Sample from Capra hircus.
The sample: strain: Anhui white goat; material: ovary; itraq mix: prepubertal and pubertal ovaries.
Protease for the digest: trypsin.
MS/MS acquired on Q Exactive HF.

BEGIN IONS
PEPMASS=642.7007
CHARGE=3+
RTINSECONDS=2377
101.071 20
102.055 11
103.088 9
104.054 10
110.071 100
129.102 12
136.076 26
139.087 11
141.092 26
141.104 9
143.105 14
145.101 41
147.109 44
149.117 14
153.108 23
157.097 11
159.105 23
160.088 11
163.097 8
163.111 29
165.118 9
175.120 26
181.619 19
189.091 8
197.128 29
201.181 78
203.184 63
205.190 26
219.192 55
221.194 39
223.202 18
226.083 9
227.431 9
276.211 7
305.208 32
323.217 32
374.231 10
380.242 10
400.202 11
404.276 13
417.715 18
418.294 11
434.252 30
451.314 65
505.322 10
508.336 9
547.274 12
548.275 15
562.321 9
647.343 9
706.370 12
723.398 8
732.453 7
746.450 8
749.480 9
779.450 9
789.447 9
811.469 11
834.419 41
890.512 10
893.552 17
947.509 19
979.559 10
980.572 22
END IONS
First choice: (+304.21)-EGTNQLVMGIQK(+304.21)
Reliability: probable
Modified residues: an iTRAQ 8-plex tag on the N-terminus and an iTRAQ 8-plex tag on K12; Molecular formula: C69[13C]14H144N22[15N]2O25S; Calculated monoisotopic mass: 1925.0866 Da; Precursor error: -3.3 ppm; Explained intensity: 19%; Source protein: Transcription initiation factor TFIID subunit 7 (A0A8C2P0Y3); Residues: 272-283; Precursor neutral mass: 1925.080 Da; Order not fixed by the main ion series: G2-N4, V7-M8, G9-Q11
Explained peaks:
451.314 → y1
749.480 → y4
434.252 → b1
706.370 → b4
834.419 → b5
947.509 → b6
732.453 → y4-NH3
101.071 → imm Q
102.055 → imm E
104.054 → imm M
305.208 → tag ion